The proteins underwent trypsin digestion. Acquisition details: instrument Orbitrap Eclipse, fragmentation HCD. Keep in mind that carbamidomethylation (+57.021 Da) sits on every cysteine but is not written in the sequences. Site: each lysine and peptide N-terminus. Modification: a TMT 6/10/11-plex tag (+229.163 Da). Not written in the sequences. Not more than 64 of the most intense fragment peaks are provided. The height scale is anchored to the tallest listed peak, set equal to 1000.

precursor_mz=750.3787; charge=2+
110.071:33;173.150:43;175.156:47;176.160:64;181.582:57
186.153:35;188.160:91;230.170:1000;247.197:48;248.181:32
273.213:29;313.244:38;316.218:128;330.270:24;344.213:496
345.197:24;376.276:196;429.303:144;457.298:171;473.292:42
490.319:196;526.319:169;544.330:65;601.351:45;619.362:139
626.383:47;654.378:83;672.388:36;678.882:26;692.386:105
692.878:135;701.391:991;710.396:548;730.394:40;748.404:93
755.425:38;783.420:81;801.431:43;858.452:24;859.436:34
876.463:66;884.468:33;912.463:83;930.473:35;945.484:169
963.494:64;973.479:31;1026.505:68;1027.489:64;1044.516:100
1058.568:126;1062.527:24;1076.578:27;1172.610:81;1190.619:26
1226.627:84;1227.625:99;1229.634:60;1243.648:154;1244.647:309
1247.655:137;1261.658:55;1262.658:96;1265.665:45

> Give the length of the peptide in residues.
The peptide is 8 residues long.

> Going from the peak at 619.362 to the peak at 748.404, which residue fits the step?
The step is 129.042; glutamate (E) has residue mass 129.043 and matches it.

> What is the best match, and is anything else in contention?
* NLS[+79.9663]QEENK [99%]

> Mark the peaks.
* 230.170 = cleaved tag
* 701.391 = parent-H3PO4++
* 344.213 = b1
* 490.319 = y2
* 376.276 = y1
* 457.298 = b2
* 945.484 = y6-H3PO4
* 526.319 = b3-H3PO4
* 429.303 = a2
* 619.362 = y3
* 316.218 = a1
* 1058.568 = y7-H3PO4
* 748.404 = y4
* 654.378 = b4-H3PO4
* 912.463 = b6-H3PO4
* 783.420 = b5-H3PO4
* 1026.505 = b7-H3PO4
* 876.463 = y5
* 601.351 = y3-H2O
* 473.292 = y2-NH3
* 730.394 = y4-H2O
* 859.436 = y5-NH3
* 858.452 = y5-H2O

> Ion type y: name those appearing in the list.
y1, y2, y3, y4 and y5.

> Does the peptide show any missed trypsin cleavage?
It has none.

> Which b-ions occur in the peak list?
b1 and b2.